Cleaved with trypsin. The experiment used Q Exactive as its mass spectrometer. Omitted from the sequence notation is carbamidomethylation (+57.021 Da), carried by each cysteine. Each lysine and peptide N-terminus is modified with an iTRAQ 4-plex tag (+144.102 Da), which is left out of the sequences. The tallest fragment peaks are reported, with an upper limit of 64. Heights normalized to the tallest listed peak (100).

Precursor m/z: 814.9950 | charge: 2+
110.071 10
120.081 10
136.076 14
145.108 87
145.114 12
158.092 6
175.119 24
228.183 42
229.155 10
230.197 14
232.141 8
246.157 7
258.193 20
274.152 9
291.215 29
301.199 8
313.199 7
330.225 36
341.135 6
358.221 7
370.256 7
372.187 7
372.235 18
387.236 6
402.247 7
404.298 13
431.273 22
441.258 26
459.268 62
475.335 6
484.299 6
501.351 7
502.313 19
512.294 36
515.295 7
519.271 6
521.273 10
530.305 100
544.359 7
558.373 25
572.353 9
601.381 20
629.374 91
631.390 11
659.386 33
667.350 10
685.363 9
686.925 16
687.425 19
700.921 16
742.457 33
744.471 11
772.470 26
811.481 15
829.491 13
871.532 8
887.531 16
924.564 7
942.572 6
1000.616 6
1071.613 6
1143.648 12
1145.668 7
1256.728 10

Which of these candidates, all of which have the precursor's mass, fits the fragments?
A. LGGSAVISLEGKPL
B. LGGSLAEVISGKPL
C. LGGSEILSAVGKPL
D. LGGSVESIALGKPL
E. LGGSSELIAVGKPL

The answer is A.

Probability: 99%
Fragment ions: {"y2 +PL": 229.155, "y3 +K": 501.351, "y4 +G": 558.373, "y7 +SLE": 887.531, "y8 +I": 1000.616, "b1 +L": 258.193, "b3 +GG": 372.235, "b4 +S": 459.268, "b5 +A": 530.305, "b6 +V": 629.374, "b7 +I": 742.457, "b8 +S": 829.491, "b9 +L": 942.572, "b10 +E": 1071.613, "b12(2+) +GK": 700.921, "b4-H2O": 441.258, "b5-H2O": 512.294, "b8-H2O": 811.481, "b9-H2O": 924.564, "a1": 230.197, "a4": 431.273, "a5": 502.313, "a6": 601.381, "int(GK)": 330.225, "int(KP)": 370.256, "int(LEGK)": 572.353, "tag ion": 145.108}